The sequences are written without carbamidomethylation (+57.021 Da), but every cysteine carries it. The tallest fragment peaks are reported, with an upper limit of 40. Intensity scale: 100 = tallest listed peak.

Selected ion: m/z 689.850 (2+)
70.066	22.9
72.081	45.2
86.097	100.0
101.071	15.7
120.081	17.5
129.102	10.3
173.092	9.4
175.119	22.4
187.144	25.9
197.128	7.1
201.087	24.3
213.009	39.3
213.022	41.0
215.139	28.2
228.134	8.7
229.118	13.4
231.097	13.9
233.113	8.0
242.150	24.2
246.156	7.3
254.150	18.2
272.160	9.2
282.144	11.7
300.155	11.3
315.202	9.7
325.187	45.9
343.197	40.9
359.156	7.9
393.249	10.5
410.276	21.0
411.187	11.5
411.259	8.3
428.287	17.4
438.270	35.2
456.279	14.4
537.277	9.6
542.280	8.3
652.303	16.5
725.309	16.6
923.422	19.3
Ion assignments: 72.081 Imm-V; 86.097 Imm-L/I; 101.071 a2; 175.119 y1; 187.144 int. LT-CO; 197.128 int. LT-H2O; 215.139 int. LT; 242.150 b3; 246.156 y2; 254.150 int. GLT-H2O; 272.160 int. GLT; 315.202 a4; 325.187 b4-H2O; 343.197 b4; 428.287 a5; 438.270 b5-H2O; 456.279 b5; 537.277 y4; 652.303 y5; 923.422 y8
Candidate sequences: {"AGLTLGDVDQYAR": 0.99}
Mods: none | Molecular formula: C59H95N17O21 | Matched intensity: 62% | Protein match: Ribose-5-phosphate isomerase (CNAG_01395, J9VJV4) | Position in protein: 119-131 | Residues whose order the peaks leave open: A1-L3, G6-V8, Q10-Y11

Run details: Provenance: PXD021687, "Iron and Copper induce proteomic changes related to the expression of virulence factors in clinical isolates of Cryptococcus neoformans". The sample material stems from Cryptococcus neoformans VNI. The study asks how combined iron and copper exposure changes the cytoplasmic proteome of two clinical isolates of Cryptococcus neoformans var. grubii VNI with high and low pathogenicity. Each isolate was grown in minimal medium with or without 50 µM iron plus 500 µM copper, in four biological replicates, and the conditions were compared by label-free quantitative proteomics. Sample details: strain: clinical isolate 2807 (VNI); material: cytoplasmic protein extract of yeast cells; medium: minimal medium. Enzyme used for proteolysis: trypsin. Mass spectrometer: Q Exactive HF.